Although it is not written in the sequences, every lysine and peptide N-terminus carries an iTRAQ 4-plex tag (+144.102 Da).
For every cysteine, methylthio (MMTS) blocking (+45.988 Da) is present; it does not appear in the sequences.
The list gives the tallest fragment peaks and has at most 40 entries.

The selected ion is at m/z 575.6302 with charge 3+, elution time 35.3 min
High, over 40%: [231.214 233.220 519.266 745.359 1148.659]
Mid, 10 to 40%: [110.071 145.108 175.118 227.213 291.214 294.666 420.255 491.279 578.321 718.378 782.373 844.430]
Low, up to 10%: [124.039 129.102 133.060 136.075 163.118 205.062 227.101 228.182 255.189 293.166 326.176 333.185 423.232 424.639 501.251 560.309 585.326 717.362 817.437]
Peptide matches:
  TSWPEVVGM(ox)SAEK: secure
PTMs: oxidation on M9 | Bonds covered: 8 of 12 | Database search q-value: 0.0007 | Protein match: Subtilisin-chymotrypsin inhibitor-2A (TRITD_1Bv1G008740, A0A9R0V384) | Protein positions: 26-38 | Stretches of unproven order: T1-S2, P4-E5, G8-M9, S10-A11
Matched peaks:
  145.108 cleaved tag
  291.214 y1
  333.185 b2
  420.255 y2
  491.279 a3
  501.251 b3-H2O
  519.266 b3
  560.309 y4-H2O
  578.321 y4
  717.362 a5
  718.378 y6-CH4SO
  745.359 b5
  782.373 y6
  844.430 b6

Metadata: The study covers Triticum aestivum and Triticum turgidum subsp. durum. Recorded for this sample: material: wholemeal flour (grain); extract: total extractable protein (50% 1-propanol, Tris-HCl, DTT), tryptic peptides; itraq mix: control cultivar (114, 116) and ATI-silenced line (115, 117). The digesting enzyme was trypsin. Analysis was carried out on Q Exactive HF.